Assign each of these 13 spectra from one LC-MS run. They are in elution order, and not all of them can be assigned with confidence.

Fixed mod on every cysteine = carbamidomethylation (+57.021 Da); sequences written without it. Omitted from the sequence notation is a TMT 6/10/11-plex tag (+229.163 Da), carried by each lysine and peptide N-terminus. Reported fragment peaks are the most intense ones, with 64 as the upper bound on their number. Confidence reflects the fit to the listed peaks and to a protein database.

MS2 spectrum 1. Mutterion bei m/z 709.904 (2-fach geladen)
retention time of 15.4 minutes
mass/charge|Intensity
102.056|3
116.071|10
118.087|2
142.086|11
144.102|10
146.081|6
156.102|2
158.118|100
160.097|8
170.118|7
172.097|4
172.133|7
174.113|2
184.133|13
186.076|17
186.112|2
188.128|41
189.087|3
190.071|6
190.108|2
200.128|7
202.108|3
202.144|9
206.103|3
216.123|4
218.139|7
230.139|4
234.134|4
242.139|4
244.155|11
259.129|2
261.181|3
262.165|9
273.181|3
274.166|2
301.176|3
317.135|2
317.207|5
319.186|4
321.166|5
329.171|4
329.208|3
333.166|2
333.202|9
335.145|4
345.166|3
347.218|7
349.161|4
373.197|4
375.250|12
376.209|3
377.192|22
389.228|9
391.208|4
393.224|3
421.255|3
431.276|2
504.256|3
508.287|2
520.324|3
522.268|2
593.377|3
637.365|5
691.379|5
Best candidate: no reliable match

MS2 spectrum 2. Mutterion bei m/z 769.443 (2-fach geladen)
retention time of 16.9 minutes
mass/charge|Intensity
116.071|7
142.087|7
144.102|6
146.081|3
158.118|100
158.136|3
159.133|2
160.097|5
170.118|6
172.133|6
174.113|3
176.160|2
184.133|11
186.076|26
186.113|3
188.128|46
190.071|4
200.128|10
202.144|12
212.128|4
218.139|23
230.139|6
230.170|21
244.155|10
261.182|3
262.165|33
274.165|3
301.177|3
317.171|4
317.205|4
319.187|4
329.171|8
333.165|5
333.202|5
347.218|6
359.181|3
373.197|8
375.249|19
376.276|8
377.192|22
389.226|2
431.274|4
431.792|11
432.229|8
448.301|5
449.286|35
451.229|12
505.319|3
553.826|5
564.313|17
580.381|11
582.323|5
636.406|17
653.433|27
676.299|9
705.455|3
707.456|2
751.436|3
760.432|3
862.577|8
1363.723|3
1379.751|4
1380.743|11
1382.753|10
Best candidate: SDEDKEK
Est. probability: 90%
Molecular formula: C57[13C]12H115N12[15N]3O23; Calculated monoisotopic mass: 1536.8604 Da; Protein match: Eukaryotic translation initiation factor 4 gamma 2 (Eif4g2, Q62448); Order not fixed by the main ion series: E3-D4
Matched peaks: {"376.276": "y1", "505.319": "y2", "862.577": "y3", "553.826": "y5(2+)", "317.205": "b1", "432.229": "b2", "676.299": "b4", "760.432": "precursor-H2O(2+)", "230.170": "tag ion"}

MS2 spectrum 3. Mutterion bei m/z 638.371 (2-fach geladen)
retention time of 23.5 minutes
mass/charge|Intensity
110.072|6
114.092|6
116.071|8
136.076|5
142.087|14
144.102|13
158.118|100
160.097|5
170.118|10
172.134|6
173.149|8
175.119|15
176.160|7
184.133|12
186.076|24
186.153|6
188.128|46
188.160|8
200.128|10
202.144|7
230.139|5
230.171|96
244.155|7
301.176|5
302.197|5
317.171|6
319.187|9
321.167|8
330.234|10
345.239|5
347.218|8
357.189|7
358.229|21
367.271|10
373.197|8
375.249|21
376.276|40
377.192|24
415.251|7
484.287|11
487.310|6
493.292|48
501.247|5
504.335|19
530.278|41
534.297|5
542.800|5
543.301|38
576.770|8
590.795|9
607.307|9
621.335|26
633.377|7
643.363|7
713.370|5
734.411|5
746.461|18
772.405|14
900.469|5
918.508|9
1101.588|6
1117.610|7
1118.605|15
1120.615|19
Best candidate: QGDLEQK
Est. probability: 99%
Molecular formula: C49[13C]8H96N12[15N]2O18; Calculated monoisotopic mass: 1274.7236 Da; Protein match: 3',5'-cyclic-AMP phosphodiesterase 7B (Pde7b, Q9QXQ1); Order not fixed by the main ion series: none
Matched peaks: {"376.276": "y1", "504.335": "y2", "633.377": "y3", "746.461": "y4", "918.508": "y6", "358.229": "b1", "415.251": "b2", "530.278": "b3", "643.363": "b4", "772.405": "b5", "900.469": "b6", "487.310": "y2-NH3", "330.234": "a1", "230.171": "tag ion"}

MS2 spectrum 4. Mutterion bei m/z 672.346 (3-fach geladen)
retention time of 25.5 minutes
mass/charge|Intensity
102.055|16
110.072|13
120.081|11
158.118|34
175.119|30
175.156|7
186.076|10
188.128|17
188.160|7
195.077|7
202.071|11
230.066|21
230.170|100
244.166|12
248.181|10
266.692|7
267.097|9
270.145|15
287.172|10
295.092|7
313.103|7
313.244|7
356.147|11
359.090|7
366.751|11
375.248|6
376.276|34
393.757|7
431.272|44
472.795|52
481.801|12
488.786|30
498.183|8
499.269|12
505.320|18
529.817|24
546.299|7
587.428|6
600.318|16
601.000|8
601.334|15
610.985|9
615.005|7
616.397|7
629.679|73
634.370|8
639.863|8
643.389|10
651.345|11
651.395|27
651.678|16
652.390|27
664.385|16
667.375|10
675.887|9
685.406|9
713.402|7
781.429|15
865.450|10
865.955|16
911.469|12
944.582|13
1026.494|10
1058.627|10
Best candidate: GM[Oxidation]ETIM[Oxidation]DDEVTKR
Est. probability: 90%
Molecular formula: C77[13C]8H145N19[15N]2O30S2; Calculated monoisotopic mass: 2014.0117 Da; Protein match: Glycerol-3-phosphate acyltransferase 4 (Gpat4, Q8K2C8); Order not fixed by the main ion series: G1-M6, V10-T11
Matched peaks: {"175.119": "y1", "266.692": "y2(2+)", "366.751": "y4(2+)", "431.272": "y5(2+)", "488.786": "y6(2+)", "546.299": "y7(2+)", "616.397": "y3-NH3", "499.269": "b3-CH4SO", "600.318": "b4-CH4SO", "713.402": "b5-CH4SO", "102.055": "E immonium", "230.170": "tag ion"}

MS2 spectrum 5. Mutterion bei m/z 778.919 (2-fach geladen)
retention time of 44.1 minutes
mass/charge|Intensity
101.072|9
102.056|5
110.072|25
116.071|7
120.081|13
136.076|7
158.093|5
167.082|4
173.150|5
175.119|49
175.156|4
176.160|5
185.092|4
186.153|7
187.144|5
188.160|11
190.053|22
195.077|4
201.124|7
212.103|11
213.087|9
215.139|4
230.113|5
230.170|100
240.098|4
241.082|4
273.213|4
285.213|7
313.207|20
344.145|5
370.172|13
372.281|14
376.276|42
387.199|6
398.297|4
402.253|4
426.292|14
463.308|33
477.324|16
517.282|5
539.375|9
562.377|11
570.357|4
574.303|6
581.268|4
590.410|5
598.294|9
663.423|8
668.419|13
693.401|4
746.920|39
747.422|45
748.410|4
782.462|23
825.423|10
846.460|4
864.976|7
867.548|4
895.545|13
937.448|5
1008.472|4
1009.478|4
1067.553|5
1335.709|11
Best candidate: M[Oxidation]ILENIPNPDR
Est. probability: 90%
Molecular formula: C64[13C]4H114N17[15N]O21S; Calculated monoisotopic mass: 1555.8231 Da; Protein match: N-alpha-acetyltransferase 35, NatC auxiliary subunit (Naa35, Q6PHQ8); Order not fixed by the main ion series: M1-I2, L3-E4, P7-N8, P9-D10
Matched peaks: {"175.119": "y1", "387.199": "y3", "598.294": "y5", "825.423": "y7", "1067.553": "y9", "846.460": "b5", "158.093": "y1-NH3", "370.172": "y3-NH3", "581.268": "y5-NH3", "426.292": "b2-CH4SO", "539.375": "b3-CH4SO", "668.419": "b4-CH4SO", "782.462": "b5-CH4SO", "895.545": "b6-CH4SO", "746.920": "precursor-CH4SO(2+)", "102.056": "E immonium", "230.170": "tag ion", "747.422": "precursor-CH4SO(2+) isotope"}

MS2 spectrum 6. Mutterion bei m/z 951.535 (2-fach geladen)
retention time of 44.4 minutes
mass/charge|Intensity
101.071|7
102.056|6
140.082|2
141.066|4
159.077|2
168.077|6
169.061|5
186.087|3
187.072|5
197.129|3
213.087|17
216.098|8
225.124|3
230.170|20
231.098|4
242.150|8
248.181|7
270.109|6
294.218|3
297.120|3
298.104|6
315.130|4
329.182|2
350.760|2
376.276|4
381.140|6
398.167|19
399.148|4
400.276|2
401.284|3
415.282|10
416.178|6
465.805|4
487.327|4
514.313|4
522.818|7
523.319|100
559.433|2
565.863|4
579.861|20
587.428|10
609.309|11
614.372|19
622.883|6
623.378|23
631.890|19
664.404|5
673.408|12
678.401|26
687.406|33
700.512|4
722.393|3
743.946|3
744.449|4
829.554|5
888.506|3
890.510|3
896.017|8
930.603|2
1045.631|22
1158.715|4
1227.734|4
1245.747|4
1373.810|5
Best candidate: unassigned

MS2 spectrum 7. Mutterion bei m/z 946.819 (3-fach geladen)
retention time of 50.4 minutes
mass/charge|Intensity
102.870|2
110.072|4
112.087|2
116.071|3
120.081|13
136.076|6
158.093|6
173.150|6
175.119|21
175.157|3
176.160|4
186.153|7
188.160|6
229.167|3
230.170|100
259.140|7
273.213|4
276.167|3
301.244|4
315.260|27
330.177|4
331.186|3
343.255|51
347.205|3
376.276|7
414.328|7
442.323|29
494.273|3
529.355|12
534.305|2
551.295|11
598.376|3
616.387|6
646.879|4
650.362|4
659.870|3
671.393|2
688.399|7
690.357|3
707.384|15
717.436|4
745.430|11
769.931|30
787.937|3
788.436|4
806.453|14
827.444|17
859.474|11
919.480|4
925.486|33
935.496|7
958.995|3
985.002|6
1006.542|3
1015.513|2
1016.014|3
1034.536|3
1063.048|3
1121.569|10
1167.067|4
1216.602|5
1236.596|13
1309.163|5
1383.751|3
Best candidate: LVSSENFDDYM[Oxidation]KEVGVGFATR
Est. probability: 99%
Molecular formula: C120[13C]8H198N28[15N]2O40S; Calculated monoisotopic mass: 2837.4311 Da; Protein match: Fatty acid-binding protein, adipocyte (Fabp4, P04117); Order not fixed by the main ion series: Y10-M11
Matched peaks: {"175.119": "y1", "276.167": "y2", "347.205": "y3", "494.273": "y4", "551.295": "y5", "650.362": "y6", "707.384": "y7", "806.453": "y8", "935.496": "y9", "646.879": "y10(2+)", "343.255": "b1", "442.323": "b2", "529.355": "b3", "616.387": "b4", "745.430": "b5", "859.474": "b6", "1006.542": "b7", "1121.569": "b8", "1236.596": "b9", "158.093": "y1-NH3", "259.140": "y2-NH3", "330.177": "y3-NH3", "690.357": "y7-NH3", "788.436": "y8-H2O", "598.376": "b4-H2O", "315.260": "a1", "414.328": "a2", "717.436": "a5", "925.486": "precursor-CH4SO(3+)", "112.087": "R-NH3 immonium", "120.081": "F immonium", "136.076": "Y immonium", "230.170": "tag ion"}

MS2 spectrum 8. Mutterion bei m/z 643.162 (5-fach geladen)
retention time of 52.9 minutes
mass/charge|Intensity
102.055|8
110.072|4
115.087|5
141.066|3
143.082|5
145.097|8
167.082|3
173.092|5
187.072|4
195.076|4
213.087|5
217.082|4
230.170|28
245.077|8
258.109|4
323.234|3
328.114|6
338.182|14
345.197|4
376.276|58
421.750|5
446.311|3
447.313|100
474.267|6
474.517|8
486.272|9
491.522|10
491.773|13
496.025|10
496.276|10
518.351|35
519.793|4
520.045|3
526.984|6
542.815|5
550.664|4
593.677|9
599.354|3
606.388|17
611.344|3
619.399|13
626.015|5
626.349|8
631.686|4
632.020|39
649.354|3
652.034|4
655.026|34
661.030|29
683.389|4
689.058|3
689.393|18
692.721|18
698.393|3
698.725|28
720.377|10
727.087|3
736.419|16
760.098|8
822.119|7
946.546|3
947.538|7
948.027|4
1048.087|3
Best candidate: DRVLEELHKAEDSLLAADETAAK
Est. probability: 99%
Molecular formula: C131[13C]12H238N33[15N]3O46; Calculated monoisotopic mass: 3210.7705 Da; Protein match: Tropomyosin 1, alpha (Tpm1, F8WID5); Order not fixed by the main ion series: R2-E5, A17-D18
Matched peaks: {"376.276": "y1", "447.313": "y2", "518.351": "y3", "619.399": "y4", "345.197": "b1", "421.750": "b5(2+)", "486.272": "b6(2+)", "542.815": "b7(2+)", "611.344": "b8(2+)", "526.984": "b9(3+)", "550.664": "b10(3+)", "593.677": "b11(3+)", "632.020": "b12(3+)", "661.030": "b13(3+)", "698.725": "b14(3+)", "736.419": "b15(3+)", "760.098": "b16(3+)", "822.119": "b18(3+)", "115.087": "int AA-CO", "143.082": "int AA", "145.097": "int TA-CO", "173.092": "int TA", "187.072": "int AD", "217.082": "int ED-CO", "245.077": "int ED", "258.109": "int AAD", "102.055": "E immonium", "110.072": "H immonium", "230.170": "tag ion"}

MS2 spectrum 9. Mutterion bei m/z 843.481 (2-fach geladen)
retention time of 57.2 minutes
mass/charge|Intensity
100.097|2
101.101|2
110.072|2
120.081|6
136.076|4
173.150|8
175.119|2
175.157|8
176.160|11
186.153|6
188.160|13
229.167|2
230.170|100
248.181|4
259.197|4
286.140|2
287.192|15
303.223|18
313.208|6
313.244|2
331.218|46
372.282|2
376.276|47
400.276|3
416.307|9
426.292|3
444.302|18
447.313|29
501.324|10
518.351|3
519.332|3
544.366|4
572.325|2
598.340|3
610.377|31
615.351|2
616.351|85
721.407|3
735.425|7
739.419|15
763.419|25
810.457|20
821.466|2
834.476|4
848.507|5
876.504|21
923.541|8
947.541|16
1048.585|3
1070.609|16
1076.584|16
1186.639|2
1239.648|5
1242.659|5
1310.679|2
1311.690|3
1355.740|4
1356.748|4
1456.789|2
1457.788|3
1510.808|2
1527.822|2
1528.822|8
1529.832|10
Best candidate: TLGDFLAEYAK
Est. probability: 99%
Molecular formula: C73[13C]8H126N14[15N]2O22; Calculated monoisotopic mass: 1684.9442 Da; Protein match: Poly [ADP-ribose] polymerase (Parp1, Q921K2); Order not fixed by the main ion series: none
Matched peaks: {"376.276": "y1", "447.313": "y2", "610.377": "y3", "739.419": "y4", "810.457": "y5", "923.541": "y6", "1070.609": "y7", "1242.659": "y9", "1355.740": "y10", "331.218": "b1", "444.302": "b2", "501.324": "b3", "616.351": "b4", "763.419": "b5", "876.504": "b6", "947.541": "b7", "1076.584": "b8", "1239.648": "b9", "1310.679": "b10", "721.407": "y4-H2O", "426.292": "b2-H2O", "598.340": "b4-H2O", "303.223": "a1", "416.307": "a2", "735.425": "a5", "848.507": "a6", "1048.585": "a8", "834.476": "precursor-H2O(2+)", "286.140": "int LGD", "120.081": "F immonium", "136.076": "Y immonium", "230.170": "tag ion", "1311.690": "b10 isotope", "1356.748": "y10 isotope"}

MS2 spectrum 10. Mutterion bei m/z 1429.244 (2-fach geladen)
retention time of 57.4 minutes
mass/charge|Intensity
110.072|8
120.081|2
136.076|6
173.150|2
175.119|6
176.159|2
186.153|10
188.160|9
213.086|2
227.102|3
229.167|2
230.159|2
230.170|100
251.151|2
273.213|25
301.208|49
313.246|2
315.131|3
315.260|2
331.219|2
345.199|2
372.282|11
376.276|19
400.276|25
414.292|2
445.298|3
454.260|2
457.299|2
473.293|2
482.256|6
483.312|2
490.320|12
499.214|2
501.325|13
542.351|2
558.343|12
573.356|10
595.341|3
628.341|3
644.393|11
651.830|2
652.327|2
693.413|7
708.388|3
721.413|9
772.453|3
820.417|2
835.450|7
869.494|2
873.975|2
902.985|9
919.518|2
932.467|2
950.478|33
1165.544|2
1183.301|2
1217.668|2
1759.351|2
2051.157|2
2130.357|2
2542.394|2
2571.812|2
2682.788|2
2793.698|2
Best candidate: AVTGYNDPETGNIISLFQAM[Oxidation]NK
Est. probability: 90%
Molecular formula: C120[13C]8H203N29[15N]2O40S; Calculated monoisotopic mass: 2856.4733 Da; Protein match: Desmoplakin (Dsp, E9Q557); Order not fixed by the main ion series: P8-Q18, A19-M20
Matched peaks: {"376.276": "y1", "490.320": "y2", "708.388": "y4", "301.208": "b1", "400.276": "b2", "501.325": "b3", "558.343": "b4", "721.413": "b5", "835.450": "b6", "950.478": "b7", "473.293": "y2-NH3", "573.356": "y3-CH4SO", "644.393": "y4-CH4SO", "772.453": "y5-CH4SO", "919.518": "y6-CH4SO", "483.312": "b3-H2O", "932.467": "b7-H2O", "273.213": "a1", "372.282": "a2", "693.413": "a5", "213.086": "int DP", "227.102": "int PE", "499.214": "int PETGN", "120.081": "F immonium", "136.076": "Y immonium", "230.170": "tag ion"}

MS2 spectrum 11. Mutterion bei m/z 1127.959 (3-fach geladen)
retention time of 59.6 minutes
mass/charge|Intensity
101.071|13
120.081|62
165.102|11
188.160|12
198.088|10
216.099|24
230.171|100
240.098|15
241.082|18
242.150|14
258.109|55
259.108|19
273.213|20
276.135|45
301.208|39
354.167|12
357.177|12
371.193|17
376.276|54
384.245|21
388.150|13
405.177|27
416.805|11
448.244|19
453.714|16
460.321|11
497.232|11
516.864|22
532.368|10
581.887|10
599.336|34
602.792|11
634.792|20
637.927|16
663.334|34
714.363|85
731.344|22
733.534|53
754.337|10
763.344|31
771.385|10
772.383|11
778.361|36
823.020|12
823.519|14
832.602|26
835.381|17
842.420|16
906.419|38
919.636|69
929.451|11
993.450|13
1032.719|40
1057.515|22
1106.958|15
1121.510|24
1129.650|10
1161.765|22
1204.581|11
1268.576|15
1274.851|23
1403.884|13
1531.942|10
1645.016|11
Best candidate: AM[Oxidation]SQDGASQFQEVILQELELSVKK
Est. probability: 99%
Molecular formula: C140[13C]12H252N33[15N]3O47S; Calculated monoisotopic mass: 3380.8470 Da; Protein match: UTP--glucose-1-phosphate uridylyltransferase (Ugp2, Q91ZJ5); Order not fixed by the main ion series: S3-Q4, Q11-I14
Matched peaks: {"376.276": "y1", "733.534": "y2", "832.602": "y3", "416.805": "y3(2+)", "919.636": "y4", "460.321": "y4(2+)", "1032.719": "y5", "516.864": "y5(2+)", "1161.765": "y6", "1274.851": "y7", "637.927": "y7(2+)", "1403.884": "y8", "1531.942": "y9", "823.020": "y10(2+)", "301.208": "b1", "448.244": "b2", "663.334": "b4", "778.361": "b5", "835.381": "b6", "906.419": "b7", "993.450": "b8", "1121.510": "b9", "1268.576": "b10", "384.245": "b2-CH4SO", "599.336": "b4-CH4SO", "714.363": "b5-CH4SO", "771.385": "b6-CH4SO", "842.420": "b7-CH4SO", "929.451": "b8-CH4SO", "1057.515": "b9-CH4SO", "1204.581": "b10-CH4SO", "273.213": "a1", "198.088": "int SQ-H2O", "216.099": "int SQ", "240.098": "int QE-H2O", "242.150": "int LQ", "258.109": "int QE", "276.135": "int QF", "357.177": "int QEV", "371.193": "int LQE", "405.177": "int FQE", "101.071": "Q immonium", "120.081": "F immonium", "230.171": "tag ion", "823.519": "y10(2+) isotope"}

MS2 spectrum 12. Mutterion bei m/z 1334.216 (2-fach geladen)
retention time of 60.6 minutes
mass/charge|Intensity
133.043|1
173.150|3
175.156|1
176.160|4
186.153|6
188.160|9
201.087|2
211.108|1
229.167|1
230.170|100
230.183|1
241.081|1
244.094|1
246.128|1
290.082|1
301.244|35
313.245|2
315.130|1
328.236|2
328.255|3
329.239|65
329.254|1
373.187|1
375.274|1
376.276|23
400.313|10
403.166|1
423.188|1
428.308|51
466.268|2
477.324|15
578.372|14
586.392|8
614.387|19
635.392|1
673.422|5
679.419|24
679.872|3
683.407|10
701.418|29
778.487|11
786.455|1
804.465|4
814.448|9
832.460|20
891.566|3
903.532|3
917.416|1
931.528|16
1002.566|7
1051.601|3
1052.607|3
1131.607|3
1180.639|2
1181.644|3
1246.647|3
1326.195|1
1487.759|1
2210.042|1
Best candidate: VVWSMVAENLEECIVTTTK
Est. probability: 99%
Molecular formula: C112[13C]8H197N25[15N]2O36S2; Calculated monoisotopic mass: 2666.4065 Da; Protein match: Titin (Ttn, A2ASS6); Order not fixed by the main ion series: N9-E11
Matched peaks: {"376.276": "y1", "477.324": "y2", "578.372": "y3", "679.419": "y4", "778.487": "y5", "891.566": "y6", "1051.601": "y7", "1180.639": "y8", "329.239": "b1", "428.308": "b2", "614.387": "b3", "701.418": "b4", "832.460": "b5", "931.528": "b6", "1002.566": "b7", "1131.607": "b8", "683.407": "b4-H2O", "814.448": "b5-H2O", "301.244": "a1", "400.313": "a2", "586.392": "a3", "673.422": "a4", "804.465": "a5", "903.532": "a6", "201.087": "int AE", "244.094": "int EN", "290.082": "int EC", "315.130": "int AEN", "373.187": "int VWS", "403.166": "int ECI", "133.043": "C(cam) immonium", "230.170": "tag ion", "1052.607": "y7 isotope"}

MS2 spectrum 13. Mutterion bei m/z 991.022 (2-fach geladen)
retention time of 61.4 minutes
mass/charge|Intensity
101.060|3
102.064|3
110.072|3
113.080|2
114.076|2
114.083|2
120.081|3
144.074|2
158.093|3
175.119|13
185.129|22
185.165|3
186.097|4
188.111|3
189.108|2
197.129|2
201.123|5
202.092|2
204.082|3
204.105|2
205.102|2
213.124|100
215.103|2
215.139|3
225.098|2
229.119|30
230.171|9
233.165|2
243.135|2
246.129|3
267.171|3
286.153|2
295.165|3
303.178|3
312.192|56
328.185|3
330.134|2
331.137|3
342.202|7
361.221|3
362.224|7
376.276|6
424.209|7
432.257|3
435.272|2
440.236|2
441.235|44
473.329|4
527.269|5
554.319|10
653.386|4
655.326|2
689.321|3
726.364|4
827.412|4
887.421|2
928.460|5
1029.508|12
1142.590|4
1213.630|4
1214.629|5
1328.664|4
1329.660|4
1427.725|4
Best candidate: not identified

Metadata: The sample analysed here came from Mus musculus. Experimental condition: strain: C57BL/6 background; material: tibialis anterior muscle; health: mixed: healthy and Duchenne muscular dystrophy models; multiplexed genotypes: wild type, mdx, mdx52 (3 mice each); fraction: IEF fraction 39. Proteolytic enzyme: trypsin. How were the spectra acquired? On Q Exactive, using HCD.